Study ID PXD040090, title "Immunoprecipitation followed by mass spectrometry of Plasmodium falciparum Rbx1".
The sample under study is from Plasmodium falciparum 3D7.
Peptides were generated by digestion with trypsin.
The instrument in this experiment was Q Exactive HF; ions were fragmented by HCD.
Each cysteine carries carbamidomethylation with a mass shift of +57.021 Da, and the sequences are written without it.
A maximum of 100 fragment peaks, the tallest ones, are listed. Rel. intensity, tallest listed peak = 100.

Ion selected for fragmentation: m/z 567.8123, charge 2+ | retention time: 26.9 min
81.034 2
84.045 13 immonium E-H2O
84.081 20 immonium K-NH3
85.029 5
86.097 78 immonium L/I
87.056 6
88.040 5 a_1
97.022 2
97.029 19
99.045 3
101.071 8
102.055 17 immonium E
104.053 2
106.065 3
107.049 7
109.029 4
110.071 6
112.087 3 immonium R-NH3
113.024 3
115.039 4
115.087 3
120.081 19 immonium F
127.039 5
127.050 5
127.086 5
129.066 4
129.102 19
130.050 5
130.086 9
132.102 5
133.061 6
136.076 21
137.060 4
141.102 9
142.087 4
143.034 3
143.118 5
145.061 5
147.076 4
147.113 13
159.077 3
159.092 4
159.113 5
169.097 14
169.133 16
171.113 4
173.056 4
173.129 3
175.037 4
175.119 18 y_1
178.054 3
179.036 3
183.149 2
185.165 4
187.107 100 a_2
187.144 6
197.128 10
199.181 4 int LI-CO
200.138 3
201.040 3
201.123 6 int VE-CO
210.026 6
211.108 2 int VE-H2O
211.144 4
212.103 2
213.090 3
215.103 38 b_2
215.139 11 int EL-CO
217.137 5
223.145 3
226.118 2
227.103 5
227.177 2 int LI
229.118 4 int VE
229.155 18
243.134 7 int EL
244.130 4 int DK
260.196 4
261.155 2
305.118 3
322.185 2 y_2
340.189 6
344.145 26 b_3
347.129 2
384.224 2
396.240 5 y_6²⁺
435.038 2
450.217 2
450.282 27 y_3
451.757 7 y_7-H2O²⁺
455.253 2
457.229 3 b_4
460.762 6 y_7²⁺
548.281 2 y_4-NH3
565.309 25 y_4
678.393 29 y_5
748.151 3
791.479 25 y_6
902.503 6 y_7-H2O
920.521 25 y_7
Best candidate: DVELIDKFR
Estimated confidence: 0.99
PTMs: none; Calculated monoisotopic mass: 1133.6081 Da; Share of listed intensity explained: 59%; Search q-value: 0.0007; Organism: Plasmodium falciparum; Residues the ladder does not order: D1-V2